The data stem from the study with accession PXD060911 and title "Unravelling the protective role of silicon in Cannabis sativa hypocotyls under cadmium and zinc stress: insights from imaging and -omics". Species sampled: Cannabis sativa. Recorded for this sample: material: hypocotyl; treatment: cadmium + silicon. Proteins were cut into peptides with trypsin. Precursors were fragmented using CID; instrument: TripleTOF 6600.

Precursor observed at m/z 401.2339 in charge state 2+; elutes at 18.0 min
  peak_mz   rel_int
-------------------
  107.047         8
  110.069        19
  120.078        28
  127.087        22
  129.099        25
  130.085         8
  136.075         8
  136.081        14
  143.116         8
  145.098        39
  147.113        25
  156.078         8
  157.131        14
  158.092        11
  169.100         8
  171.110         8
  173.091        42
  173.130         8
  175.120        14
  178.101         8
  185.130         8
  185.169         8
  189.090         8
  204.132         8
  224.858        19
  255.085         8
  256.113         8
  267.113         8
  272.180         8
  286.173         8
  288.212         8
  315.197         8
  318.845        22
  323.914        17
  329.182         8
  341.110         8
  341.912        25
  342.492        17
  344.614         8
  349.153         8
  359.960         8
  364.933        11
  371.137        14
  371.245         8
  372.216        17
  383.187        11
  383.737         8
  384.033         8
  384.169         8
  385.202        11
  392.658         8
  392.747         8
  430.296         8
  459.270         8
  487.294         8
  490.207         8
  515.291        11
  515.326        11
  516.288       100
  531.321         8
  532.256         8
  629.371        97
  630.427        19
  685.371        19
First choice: TALGLNGR
How sure: 0.90
Modifications: none
Calculated monoisotopic mass: 800.4505 Da
Error: +3.5 ppm
Backbone bonds with an ion: 4 of 7
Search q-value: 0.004
Observed mass: 800.453 Da
Annotation:
516.29	y5
629.37	y6
173.09	b2
145.10	a2
175.12	y1
158.09	y1-NH3
286.17	b3
459.27	y4